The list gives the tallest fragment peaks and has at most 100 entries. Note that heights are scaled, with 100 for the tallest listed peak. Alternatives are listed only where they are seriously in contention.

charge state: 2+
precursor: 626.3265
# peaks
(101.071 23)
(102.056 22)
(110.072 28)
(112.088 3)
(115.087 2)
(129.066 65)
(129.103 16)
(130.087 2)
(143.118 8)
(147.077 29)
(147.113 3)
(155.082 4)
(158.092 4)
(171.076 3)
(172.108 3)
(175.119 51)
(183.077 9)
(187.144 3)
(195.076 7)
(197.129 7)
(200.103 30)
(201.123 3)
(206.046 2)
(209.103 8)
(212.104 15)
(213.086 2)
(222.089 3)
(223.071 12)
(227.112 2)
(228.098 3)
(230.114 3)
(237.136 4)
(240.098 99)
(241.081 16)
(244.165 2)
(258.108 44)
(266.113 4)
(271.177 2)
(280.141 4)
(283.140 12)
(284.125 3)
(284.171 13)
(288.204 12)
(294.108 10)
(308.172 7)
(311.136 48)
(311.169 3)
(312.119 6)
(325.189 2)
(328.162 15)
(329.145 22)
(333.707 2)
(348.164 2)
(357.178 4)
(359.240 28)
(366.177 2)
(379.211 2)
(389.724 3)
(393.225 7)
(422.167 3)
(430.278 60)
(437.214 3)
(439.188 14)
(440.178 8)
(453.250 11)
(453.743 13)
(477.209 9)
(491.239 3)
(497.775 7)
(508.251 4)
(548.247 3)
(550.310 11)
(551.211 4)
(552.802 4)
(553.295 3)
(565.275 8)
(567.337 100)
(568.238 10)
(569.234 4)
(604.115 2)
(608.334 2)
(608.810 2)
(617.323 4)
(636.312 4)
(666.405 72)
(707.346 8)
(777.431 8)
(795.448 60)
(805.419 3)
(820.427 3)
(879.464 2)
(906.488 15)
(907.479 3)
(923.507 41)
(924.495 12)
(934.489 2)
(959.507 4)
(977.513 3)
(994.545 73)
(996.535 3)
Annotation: 175.119 (y1); 288.204 (y2); 359.240 (y3); 430.278 (y4); 567.337 (y5); 284.171 (y5++); 666.405 (y6); 333.707 (y6++); 795.448 (y7); 923.507 (y8); 994.545 (y9); 497.775 (y9++); 258.108 (b2); 329.145 (b3); 158.092 (y1-NH3); 271.177 (y2-NH3); 550.310 (y5-NH3); 325.189 (y6-NH3++); 777.431 (y7-H2O); 906.488 (y8-NH3); 453.250 (y8-H2O++); 453.743 (y8-NH3++); 977.513 (y9-NH3); 552.802 (y10-H2O++); 553.295 (y10-NH3++); 240.098 (b2-H2O); 241.081 (b2-NH3); 311.136 (b3-H2O); 312.119 (b3-NH3); 440.178 (b4-NH3); 568.238 (b5-H2O); 102.056 (a1); 230.114 (a2); 617.323 (precursor-H2O++); 172.108 (int QA-CO); 200.103 (int QA); 209.103 (int HA); 237.136 (int VH); 280.141 (int HAA); 308.172 (int VHA); 328.162 (int QAQ); 348.164 (int EVH-H2O); 357.178 (int QEV); 366.177 (int EVH); 379.211 (int VHAA); 393.225 (int HAAI); 437.214 (int EVHA); 101.071 (immonium Q); 110.072 (immonium H); 112.088 (immonium R-NH3)
Best match: EQAQEVHAAIR (almost certain)
Formula: C52H86N18O18 | Calculated mass: 1250.6367 Da | Species: Neurospora crassa | Residues the ladder does not order: E1-Q2

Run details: The sample was sourced from Neurospora crassa. Conditions of this sample: strain: FGSC 2489; genotype: wild type; medium: Vogel's salts, pre-grown on 2% sucrose; treatment: D-galacturonic acid + L-rhamnose; dose: 1 mM each; time: 2 minute. The digestion used trypsin. Instrument | Q Exactive.